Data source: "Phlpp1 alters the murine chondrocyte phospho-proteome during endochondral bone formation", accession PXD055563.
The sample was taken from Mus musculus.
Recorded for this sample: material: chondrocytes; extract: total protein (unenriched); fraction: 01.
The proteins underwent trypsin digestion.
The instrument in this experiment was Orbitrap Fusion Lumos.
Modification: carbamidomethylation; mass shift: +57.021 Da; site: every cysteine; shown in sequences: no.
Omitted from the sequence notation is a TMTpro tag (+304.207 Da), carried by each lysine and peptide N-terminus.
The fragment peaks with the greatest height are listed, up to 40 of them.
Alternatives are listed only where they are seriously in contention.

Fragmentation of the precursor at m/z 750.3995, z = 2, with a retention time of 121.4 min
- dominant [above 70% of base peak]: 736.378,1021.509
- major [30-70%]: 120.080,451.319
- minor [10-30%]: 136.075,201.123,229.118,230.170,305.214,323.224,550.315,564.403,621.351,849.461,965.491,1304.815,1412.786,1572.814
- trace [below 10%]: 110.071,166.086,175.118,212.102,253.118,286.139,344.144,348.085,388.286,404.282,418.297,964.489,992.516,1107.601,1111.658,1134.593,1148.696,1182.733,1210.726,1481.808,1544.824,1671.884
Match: GSTADLDGLLSF (prob. 99%)
Modifications: only the fixed ones | Precursor error: +0.3 ppm | Matched intensity: 54% | Bond coverage: 9 of 11 | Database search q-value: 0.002 | Species: Mus musculus | Termini: one end was not made by the enzyme
Peak assignments: 120.080 F immonium | 166.086 y1+ | 201.123 LS internal | 229.118 DL internal | 253.118 y2+ | 286.139 LDG internal | 305.214 whole tag | 344.144 DLD internal | 550.315 b3+ | 621.351 b4+ | 736.378 b5+ | 849.461 b6+ | 964.489 b7+ | 1021.509 b8+ | 1134.593 b9+